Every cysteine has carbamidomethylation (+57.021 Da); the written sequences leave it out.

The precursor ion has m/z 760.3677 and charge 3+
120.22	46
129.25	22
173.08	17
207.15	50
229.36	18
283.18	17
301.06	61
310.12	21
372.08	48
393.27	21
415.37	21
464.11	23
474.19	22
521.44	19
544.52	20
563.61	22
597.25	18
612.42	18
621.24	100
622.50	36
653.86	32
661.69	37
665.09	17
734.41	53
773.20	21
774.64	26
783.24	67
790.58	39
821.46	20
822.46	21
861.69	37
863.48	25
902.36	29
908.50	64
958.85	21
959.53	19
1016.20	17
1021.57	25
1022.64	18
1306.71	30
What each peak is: y5 474.19 | y6 +F 621.24 | y8 +SI 821.46 | y9 +S 908.50 | y10 +L 1021.57 | y17^2+ 783.24 | b1 +(+43.01)-E 173.08 | b2 +Q 301.06 | b3 +A 372.08 | b16^2+ 773.20 | y7 or y16^2+ 734.41 | imm F 120.22 | y10 M+1 1022.64
Proposed peptide: (+43.01)-EQAQSQPAGGGGFLSSIFGGGQR, probability 40%

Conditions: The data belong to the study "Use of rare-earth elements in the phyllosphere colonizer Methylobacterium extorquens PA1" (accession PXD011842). Sample from Methylorubrum extorquens PA1. Experimental condition: strain: PA1; material: bacterial cells. Protease used: trypsin. Spectra from Orbitrap Fusion, fragmentation method HCD. Fragments were measured at unit resolution, so match them within 0.5 m/z.